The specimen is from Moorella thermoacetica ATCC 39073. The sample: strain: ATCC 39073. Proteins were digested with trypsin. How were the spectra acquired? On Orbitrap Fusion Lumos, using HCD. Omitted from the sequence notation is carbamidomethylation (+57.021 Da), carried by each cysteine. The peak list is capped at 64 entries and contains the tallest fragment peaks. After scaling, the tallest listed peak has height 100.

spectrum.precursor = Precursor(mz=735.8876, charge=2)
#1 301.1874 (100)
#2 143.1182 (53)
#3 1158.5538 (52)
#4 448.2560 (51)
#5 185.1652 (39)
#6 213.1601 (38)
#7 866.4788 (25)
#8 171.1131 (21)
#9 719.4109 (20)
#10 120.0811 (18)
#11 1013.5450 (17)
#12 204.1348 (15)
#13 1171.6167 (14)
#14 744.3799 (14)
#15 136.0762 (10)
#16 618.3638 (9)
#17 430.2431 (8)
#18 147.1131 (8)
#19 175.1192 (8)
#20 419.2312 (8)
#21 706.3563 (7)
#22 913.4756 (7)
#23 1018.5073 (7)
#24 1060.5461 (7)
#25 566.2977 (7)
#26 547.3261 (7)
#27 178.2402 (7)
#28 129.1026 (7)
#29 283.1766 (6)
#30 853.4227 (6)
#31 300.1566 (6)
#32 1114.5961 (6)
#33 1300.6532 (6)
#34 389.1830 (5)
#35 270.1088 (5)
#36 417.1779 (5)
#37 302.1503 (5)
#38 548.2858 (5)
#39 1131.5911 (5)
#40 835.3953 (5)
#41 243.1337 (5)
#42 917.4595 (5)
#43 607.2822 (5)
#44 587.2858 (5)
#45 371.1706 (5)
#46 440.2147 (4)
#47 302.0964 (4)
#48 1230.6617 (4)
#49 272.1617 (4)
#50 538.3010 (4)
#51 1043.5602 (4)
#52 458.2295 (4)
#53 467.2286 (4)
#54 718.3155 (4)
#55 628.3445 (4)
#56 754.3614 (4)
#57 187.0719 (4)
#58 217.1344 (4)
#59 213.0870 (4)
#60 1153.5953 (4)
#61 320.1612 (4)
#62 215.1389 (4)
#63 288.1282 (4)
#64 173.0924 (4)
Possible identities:
1. GLEGTFFTAVFPGK (prob. 0.99)
PTMs: none
Calculated monoisotopic mass: 1469.7555 Da
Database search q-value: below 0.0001
Stretches of unproven order: G1-L2
Matched peaks: 147.1131 -> y1; 204.1348 -> y2; 301.1874 -> y3; 448.2560 -> y4; 547.3261 -> y5; 618.3638 -> y6; 719.4109 -> y7; 866.4788 -> y8; 1013.5450 -> y9; 1114.5961 -> y10; 1171.6167 -> y11; 1300.6532 -> y12; 171.1131 -> b2; 300.1566 -> b3; 458.2295 -> b5; 129.1026 -> y1-H2O; 283.1766 -> y3-H2O; 430.2431 -> y4-H2O; 440.2147 -> b5-H2O; 587.2858 -> b6-H2O; 835.3953 -> b8-H2O; 143.1182 -> a2; 272.1617 -> a3; 173.0924 -> internal TA; 187.0719 -> internal EG; 215.1389 -> internal LE-CO; 243.1337 -> internal LE; 302.1503 -> internal FPG; 320.1612 -> internal FTA; 419.2312 -> internal FTAV; 467.2286 -> internal FFTA; 120.0811 -> imm F